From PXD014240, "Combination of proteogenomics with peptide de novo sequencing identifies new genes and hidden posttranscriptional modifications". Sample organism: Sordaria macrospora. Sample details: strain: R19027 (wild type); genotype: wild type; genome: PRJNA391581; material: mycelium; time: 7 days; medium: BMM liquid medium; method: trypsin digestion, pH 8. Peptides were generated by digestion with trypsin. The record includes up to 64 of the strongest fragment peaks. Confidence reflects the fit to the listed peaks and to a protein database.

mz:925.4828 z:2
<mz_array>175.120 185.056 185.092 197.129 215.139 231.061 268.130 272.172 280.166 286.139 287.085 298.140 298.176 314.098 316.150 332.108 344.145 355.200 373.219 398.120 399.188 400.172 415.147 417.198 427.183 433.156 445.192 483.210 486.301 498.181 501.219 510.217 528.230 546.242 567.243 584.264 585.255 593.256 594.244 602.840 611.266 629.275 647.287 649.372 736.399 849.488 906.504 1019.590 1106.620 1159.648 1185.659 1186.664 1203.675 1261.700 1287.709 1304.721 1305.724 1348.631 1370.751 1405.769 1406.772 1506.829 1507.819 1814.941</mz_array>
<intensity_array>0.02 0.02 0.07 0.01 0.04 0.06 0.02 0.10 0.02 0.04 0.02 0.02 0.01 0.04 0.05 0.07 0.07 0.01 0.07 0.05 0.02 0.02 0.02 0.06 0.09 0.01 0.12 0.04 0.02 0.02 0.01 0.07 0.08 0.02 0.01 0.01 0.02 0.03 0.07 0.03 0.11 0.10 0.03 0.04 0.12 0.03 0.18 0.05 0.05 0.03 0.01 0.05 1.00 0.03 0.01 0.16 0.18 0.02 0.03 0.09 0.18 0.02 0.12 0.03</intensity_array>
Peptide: N(+0.98)DITTTPSLGISYLTPR - 98%
Modifications: deamidation on N1; Chemical formula: C81H132N20O29; Monoisotopic mass: 1848.9469 Da; Precursor error: +2.2 ppm; Explained intensity: 72%; Bonds covered: 15 of 16; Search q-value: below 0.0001; Species: Sordaria macrospora; Measured neutral mass: 1848.951 Da; Order taken from the database: N1-D2
Peak identities: {"175.120": "y(1)", "272.172": "y(2)", "373.219": "y(3)", "486.301": "y(4)", "649.372": "y(5)", "736.399": "y(6)", "849.488": "y(7)", "906.504": "y(8)", "1019.590": "y(9)", "1106.620": "y(10)", "1203.675": "y(11)", "1304.721": "y(12)", "1405.769": "y(13)", "1506.829": "y(14)", "231.061": "b(2)", "344.145": "b(3)", "445.192": "b(4)", "546.242": "b(5)", "647.287": "b(6)", "1185.659": "y(11)-H2O", "427.183": "b(4)-H2O", "528.230": "b(5)-H2O", "629.275": "b(6)-H2O", "316.150": "a(3)", "417.198": "a(4)", "185.092": "int PS", "197.129": "int IT-H2O", "215.139": "int IT", "268.130": "int TPS-H2O", "280.166": "int PSL-H2O", "286.139": "int TPS", "298.176": "int PSL", "355.200": "int PSLG", "1305.724": "y(12) 13C"}